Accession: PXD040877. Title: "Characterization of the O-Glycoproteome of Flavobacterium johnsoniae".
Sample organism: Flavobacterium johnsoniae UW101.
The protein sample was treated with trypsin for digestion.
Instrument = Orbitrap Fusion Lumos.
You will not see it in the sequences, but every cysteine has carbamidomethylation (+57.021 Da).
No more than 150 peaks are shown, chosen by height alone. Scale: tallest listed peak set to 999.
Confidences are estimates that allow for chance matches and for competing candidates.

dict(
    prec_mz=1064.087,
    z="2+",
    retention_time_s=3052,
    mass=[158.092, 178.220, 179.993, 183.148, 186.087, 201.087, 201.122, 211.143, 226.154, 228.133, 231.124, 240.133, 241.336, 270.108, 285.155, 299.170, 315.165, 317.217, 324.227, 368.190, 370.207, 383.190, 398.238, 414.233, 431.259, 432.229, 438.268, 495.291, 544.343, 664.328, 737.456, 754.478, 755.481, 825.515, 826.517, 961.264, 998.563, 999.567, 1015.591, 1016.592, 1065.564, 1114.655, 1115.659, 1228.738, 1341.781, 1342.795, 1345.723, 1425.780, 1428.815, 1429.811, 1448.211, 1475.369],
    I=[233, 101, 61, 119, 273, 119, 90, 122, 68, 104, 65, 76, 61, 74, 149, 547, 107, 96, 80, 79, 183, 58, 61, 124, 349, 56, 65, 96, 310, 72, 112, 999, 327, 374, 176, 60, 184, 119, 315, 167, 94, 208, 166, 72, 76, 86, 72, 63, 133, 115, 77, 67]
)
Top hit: NAIAESLSNLVW[Trp->Kynurenin]APIINGLK
Confidence: 0.90
Mods: oxidation to kynurenine on W12
Theoretical neutral mass: 2126.1736 Da
Share of listed intensity explained: 84%
From protein: Phosphoribosylformylglycinamidine synthase (purL, A5FAQ1)
Protein positions: 660-679
Residues the ladder does not order: N1-A2, E5-L7, N9-L10, P14-I15, G18-K20
Ion assignments:
a2: 158.09
internal-PI-CO: 183.15
b2: 186.09
internal-AE: 201.09
internal-SL: 201.12
internal-PI: 211.14
internal-NL: 228.13
internal-ING: 285.16
b3: 299.17
internal-LSN: 315.17
y3: 317.22
internal-PII: 324.23
b4: 370.21
internal-IING: 398.24
y4-NH3: 414.23
y4: 431.26
internal-PIIN: 438.27
internal-PIING: 495.29
y5: 544.34
y7-NH3: 737.46
y7: 754.48
y7 iso1: 755.48
y8: 825.52
y8 iso1: 826.52
y9-NH3: 998.56
y9-NH3 iso1: 999.57
y9: 1015.59
y9 iso1: 1016.59
y10: 1114.66
y10 iso1: 1115.66
y12: 1341.78
y12 iso1: 1342.80
y13: 1428.82
y13 iso1: 1429.81